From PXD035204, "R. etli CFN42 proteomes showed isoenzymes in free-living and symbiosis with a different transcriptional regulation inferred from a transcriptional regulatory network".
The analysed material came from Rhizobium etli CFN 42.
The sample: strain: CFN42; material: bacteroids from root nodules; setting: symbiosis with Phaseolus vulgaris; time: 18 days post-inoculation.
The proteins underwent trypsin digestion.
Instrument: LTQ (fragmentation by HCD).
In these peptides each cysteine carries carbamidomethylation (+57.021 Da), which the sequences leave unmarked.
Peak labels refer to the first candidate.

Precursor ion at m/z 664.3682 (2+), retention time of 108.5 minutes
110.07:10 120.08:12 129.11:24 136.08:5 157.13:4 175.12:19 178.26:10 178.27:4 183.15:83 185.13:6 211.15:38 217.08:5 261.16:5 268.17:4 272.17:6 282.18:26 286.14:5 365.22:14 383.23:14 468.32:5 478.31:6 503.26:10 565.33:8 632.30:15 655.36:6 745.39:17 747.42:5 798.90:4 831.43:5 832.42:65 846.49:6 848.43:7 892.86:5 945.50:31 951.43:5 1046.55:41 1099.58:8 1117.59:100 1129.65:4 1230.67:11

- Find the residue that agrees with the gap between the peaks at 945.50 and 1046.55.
  A gap of 101.05 fits threonine (T), residue mass 101.05.

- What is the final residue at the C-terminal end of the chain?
  R (arginine).

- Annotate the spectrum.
  m/z 175.12: y1
m/z 503.26: y4
m/z 632.30: y5
m/z 745.39: y6
m/z 832.42: y7
m/z 945.50: y8
m/z 1046.55: y9
m/z 1117.59: y10
m/z 1230.67: y11
m/z 211.15: b2
m/z 282.18: b3
m/z 383.23: b4
m/z 1099.58: y10-H2O
m/z 365.22: b4-H2O
m/z 478.31: b5-H2O
m/z 183.15: a2
m/z 655.36: parent-H2O++
m/z 157.13: internal-IA-CO
m/z 185.13: internal-IA

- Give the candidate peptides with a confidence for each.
  1. PIATLSIEAQER [99%]

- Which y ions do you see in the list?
  y1, y4, y5, y6, y7, y8, y9, y10 and y11.

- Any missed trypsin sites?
  Missed sites: 0.

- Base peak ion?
  The signal at m/z 1117.59 corresponds to y10, namely the last 10 residues (ATLSIEAQER), charge 1+.

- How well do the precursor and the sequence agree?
  m/z calculated: 664.3644. Resulting error: +5.7 ppm.